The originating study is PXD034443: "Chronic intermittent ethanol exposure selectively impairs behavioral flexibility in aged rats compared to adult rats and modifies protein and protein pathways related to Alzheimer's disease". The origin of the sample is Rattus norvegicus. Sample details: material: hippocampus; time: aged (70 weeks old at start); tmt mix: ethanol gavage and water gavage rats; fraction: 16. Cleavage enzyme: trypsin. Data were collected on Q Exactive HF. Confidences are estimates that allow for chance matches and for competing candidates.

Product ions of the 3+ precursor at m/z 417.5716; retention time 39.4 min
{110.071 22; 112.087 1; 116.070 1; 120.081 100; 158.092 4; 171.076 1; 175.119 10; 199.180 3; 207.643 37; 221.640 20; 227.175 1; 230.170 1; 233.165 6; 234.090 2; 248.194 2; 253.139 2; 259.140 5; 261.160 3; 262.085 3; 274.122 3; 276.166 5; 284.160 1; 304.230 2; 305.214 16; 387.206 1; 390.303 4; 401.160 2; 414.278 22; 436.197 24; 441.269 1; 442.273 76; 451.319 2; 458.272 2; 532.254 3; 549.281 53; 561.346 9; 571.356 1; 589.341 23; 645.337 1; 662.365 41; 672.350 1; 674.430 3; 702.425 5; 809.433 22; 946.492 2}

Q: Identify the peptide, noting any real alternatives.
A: (+304.21)-HFLIC(+57.02)TR
Match probability: 99%
Alternative assignments: nothing close

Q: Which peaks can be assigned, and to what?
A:
110.071	imm(H)
112.087	imm(R-17)
120.081	imm(F)
158.092	y1-17
175.119	y1
199.180	internal LI-28
221.640	b1^2
227.175	internal LI
233.165	internal FL-28
234.090	internal C(+57.02)T-28
259.140	y2-17
261.160	internal FL
262.085	internal C(+57.02)T
274.122	internal IC(+57.02)
276.166	y2
305.214	intact tag
387.206	internal LIC(+57.02)
414.278	a1
436.197	y3
442.273	b1
532.254	y4-17
549.281	y4
561.346	a2
589.341	b2
645.337	y5-17
662.365	y5
674.430	a3
702.425	b3
809.433	y6

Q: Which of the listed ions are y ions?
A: y1, y2, y3, y4, y5 and y6.

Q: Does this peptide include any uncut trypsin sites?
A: The peptide contains none.

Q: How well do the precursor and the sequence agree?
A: Against the calculated m/z of 417.5715, the error is +0.3 ppm.

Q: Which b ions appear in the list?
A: b1, b2 and b3.